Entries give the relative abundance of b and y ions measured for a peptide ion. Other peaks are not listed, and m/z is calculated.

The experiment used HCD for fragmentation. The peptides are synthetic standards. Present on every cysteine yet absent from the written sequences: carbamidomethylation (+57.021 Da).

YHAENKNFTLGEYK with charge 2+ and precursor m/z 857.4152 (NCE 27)
301.130(100) "b2+",
310.176(33) "y2+",
372.167(33) "b3+",
496.240(33) "y4+",
501.209(17) "b4+",
702.831(17) "b12++",
707.354(33) "y12++",
775.884(67) "y13++",
784.362(17) "b13++",
971.483(17) "y8+",
1213.621(17) "y10+",
1413.701(67) "y12+"

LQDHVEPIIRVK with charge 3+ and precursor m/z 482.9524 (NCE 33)
147.113(44) "y1+",
242.150(10) "b2+",
247.622(3) "b4++",
297.156(3) "b5++",
357.177(3) "b3+",
361.677(13) "b6++",
363.255(36) "y6++",
402.282(11) "y3+",
410.203(14) "b7++",
494.236(24) "b4+",
515.366(71) "y4+",
545.840(19) "y9++",
593.304(13) "b5+",
603.354(24) "y10++",
628.450(24) "y5+",
667.383(17) "y11++",
722.347(32) "b6+",
725.503(100) "y6+",
819.400(5) "b7+",
854.546(30) "y7+",
932.484(2) "b8+",
953.614(16) "y8+",
1090.673(2) "y9+"

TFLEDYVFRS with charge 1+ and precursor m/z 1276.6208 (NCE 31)
249.123(9) "b2+",
262.151(5) "y2+",
362.207(7) "b3+",
409.219(4) "y3+",
491.250(5) "b4+",
508.288(3) "y4+",
606.277(10) "b5+",
671.351(100) "y5+",
769.340(13) "b6+",
786.378(25) "y6+",
868.409(8) "b7+",
1171.578(16) "b9+",
1175.573(3) "y9+"

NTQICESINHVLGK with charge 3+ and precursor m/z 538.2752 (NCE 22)
204.134(5) "y2+",
216.098(26) "b2+",
317.218(3) "y3+",
334.198(2) "y6++",
344.156(6) "b3+",
434.256(7) "y8++",
457.241(4) "b4+",
498.777(5) "y9++",
553.346(3) "y5+",
578.793(49) "y10++",
635.335(77) "y11++",
667.389(6) "y6+",
699.364(100) "y12++",
749.888(15) "y13++",
780.473(2) "y7+",
867.505(1) "y8+",
996.547(3) "y9+",
1156.578(3) "y10+"

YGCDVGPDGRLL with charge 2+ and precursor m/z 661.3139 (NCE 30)
221.092(5) "b2+",
381.123(11) "b3+",
458.309(18) "y4+",
496.150(22) "b4+",
539.225(1) "b10++",
551.271(3) "y10++",
573.336(2) "y5+",
595.218(6) "b5+",
670.388(28) "y6+",
727.410(100) "y7+",
826.478(21) "y8+",
941.505(17) "y9+",
1101.536(4) "y10+",
1158.557(10) "y11+"